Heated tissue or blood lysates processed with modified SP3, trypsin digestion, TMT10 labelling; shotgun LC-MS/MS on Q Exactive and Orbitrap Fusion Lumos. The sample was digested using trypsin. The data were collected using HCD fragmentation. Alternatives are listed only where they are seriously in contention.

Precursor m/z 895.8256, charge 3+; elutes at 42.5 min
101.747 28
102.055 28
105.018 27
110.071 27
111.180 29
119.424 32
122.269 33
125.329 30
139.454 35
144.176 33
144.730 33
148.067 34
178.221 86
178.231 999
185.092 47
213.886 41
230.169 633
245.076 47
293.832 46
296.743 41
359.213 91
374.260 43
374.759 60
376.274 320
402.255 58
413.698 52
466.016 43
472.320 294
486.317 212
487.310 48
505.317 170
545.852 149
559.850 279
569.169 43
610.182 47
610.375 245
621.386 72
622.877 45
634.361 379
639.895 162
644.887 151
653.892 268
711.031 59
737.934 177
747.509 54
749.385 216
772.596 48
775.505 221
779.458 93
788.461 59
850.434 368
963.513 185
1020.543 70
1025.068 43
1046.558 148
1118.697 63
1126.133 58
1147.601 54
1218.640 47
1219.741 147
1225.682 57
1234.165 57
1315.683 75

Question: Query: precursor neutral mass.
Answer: The neutral mass is 2684.455 Da, from (m/z − 1.00728) × 3.

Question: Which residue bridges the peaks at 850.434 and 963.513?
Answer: The interval measures 113.079 and matches leucine or isoleucine (L/I), residue mass 113.084.

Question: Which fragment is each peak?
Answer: 376.27 = y1 +K[TMT6plex], 505.32 = y2 +E, 634.36 = y3 +E, 749.39 = y4 +D, 850.43 = y5 +T, 963.51 = y6 +L, 775.51 = b3 +[TMT6plex]-STK[TMT6plex], 486.32 = b5++ +PV, 1118.70 = b6 +F, 559.85 = b6++, 1219.74 = b7 +T, 610.38 = b7++, 653.89 = b8++ +S, 737.93 = b10++ +PA, 788.46 = b11++ +T, 487.31 = y2-H2O, 1046.56 = y7-CH4SO, 1147.60 = y8-CH4SO, 1218.64 = y9-CH4SO, 1315.68 = y10-CH4SO, 644.89 = b8-H2O++, 779.46 = b11-H2O++, 747.51 = a3, 185.09 = SP internal, 245.08 = DE internal, 102.06 = E immonium, 230.17 = tag ion

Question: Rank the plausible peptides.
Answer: [TMT6plex]-STK[TMT6plex]PVFTSPATM[Oxidation]LTDEEK[TMT6plex], 99%

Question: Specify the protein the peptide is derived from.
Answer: Ubiquitin carboxyl-terminal hydrolase 8 (Usp8, D3ZN39), residues 439 to 456.

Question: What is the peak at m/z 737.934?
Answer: m/z 737.934: b10++, the first 10 residues (STKPVFTSPA), charge 2+.